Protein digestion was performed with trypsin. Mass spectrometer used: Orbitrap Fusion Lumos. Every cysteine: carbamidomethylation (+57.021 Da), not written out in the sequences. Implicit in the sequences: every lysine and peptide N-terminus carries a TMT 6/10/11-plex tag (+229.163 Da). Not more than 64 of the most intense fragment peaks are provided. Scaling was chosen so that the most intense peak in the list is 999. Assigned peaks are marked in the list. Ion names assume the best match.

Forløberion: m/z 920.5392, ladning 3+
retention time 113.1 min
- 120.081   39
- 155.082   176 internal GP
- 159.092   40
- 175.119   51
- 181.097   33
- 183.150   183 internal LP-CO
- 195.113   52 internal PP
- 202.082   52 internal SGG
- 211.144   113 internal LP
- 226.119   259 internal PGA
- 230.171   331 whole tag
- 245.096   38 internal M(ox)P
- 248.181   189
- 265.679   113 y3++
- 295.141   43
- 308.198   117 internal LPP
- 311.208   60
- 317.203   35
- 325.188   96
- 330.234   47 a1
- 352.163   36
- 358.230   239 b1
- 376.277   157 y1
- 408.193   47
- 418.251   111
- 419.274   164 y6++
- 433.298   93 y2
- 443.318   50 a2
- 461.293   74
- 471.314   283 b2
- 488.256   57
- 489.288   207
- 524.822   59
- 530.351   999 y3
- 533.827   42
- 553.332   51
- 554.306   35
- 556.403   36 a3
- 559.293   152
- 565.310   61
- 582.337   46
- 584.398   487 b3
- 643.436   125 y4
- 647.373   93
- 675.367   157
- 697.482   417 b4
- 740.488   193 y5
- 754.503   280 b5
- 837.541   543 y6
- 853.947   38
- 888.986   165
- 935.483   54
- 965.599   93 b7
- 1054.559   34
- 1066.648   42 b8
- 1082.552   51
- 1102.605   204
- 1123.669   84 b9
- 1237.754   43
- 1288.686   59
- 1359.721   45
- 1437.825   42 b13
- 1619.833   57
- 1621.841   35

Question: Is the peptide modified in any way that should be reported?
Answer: Yes: oxidation on M14.

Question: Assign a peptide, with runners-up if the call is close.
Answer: QILLGPNTGLSGGM(ox)PGALPPLPGK, probability 0.99
Likely interfering peptide: STAWPYFLPM(ox)LNR (2+, m/z 920.99): y1 175.119, b2 418.251, b3 489.288, b4 675.367, b6 935.483, b7 1082.552